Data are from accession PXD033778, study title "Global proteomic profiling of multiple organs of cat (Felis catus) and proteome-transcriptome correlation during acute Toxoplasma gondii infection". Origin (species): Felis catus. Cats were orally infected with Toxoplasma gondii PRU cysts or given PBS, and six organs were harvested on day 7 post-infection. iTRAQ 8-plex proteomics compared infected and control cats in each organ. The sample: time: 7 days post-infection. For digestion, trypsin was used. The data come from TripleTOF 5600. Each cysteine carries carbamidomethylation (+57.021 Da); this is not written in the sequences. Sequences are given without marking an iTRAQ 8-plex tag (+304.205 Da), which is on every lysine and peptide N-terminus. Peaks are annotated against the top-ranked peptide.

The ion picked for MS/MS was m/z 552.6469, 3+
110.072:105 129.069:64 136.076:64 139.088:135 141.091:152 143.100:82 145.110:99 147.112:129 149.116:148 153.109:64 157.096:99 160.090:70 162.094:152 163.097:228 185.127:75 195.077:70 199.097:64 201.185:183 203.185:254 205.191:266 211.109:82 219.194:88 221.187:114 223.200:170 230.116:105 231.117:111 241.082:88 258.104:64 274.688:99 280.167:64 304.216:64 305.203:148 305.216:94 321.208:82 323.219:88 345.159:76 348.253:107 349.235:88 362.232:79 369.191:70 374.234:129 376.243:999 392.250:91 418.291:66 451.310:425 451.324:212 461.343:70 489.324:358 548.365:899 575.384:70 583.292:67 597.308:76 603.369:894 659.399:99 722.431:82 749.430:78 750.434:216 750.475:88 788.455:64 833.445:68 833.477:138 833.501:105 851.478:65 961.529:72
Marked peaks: y1 (451.32); y2 (548.37); y2^2+ (274.69); b1 (376.24); b2 (489.32); b3 (603.37); b4 (750.43); b5 (851.48); y3-18 (659.40); y4-17 (788.46); b5-18 (833.48); b6-18 (961.53); a1 (348.25); a2 (461.34); a3 (575.38); QE internal (258.10)
Rank 1: AINFTQEPK
Confidence: 0.90
Mods: only the fixed ones | Molecular formula: C61[13C]14H122N18[15N]2O21 | Monoisotopic mass: 1654.9504 Da | Mass error: -19.0 ppm | Share of listed intensity explained: 45% | Protein: Titin (TTN, A0ABI8A553) | Residues: 4422-4430 | Species: Felis catus | Stretches of unproven order: Q6-E7